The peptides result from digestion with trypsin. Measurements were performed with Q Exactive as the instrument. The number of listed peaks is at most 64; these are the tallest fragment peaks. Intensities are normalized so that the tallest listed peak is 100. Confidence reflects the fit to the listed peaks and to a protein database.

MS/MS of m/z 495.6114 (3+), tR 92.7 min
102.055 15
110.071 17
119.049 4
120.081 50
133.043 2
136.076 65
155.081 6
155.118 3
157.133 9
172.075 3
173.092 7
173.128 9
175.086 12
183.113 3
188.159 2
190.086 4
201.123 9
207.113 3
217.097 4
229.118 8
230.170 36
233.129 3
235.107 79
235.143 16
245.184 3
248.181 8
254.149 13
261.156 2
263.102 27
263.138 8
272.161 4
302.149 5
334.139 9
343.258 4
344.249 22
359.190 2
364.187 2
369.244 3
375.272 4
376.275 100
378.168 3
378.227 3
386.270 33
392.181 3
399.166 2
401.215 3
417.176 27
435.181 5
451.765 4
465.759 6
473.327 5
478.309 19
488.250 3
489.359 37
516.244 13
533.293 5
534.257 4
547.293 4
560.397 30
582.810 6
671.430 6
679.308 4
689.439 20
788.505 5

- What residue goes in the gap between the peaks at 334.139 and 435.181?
  The separation is 101.042, consistent with threonine (T) at residue mass 101.048.

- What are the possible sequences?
  DFATVYVEAIK(tmt)
Confidence in the match: 0.99

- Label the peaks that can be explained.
  y1 +K(tmt) 376.275 | y2 +I 489.359 | y2(2+) 245.184 | y3 +A 560.397 | y4 +E 689.439 | y5 +V 788.505 | b2 +DF 263.102 | b3 +A 334.139 | b4 +T 435.181 | b5 +V 534.257 | y4-18 671.430 | b4-18 417.176 | b5-18 516.244 | b6-18 679.308 | a2 235.107 | int. AT-18 155.081 | int. AT 173.092 | int. TV-28 173.128 | int. TV-18 183.113 | int. TV 201.123 | int. VE 229.118 | int. VY-28 235.143 | int. ATV-18 254.149 | int. VY 263.138 | int. ATV 272.161 | int. TVY 364.187 | int. YVE 392.181 | imm E 102.055 | imm F 120.081 | imm Y 136.076 | cleaved tag 230.170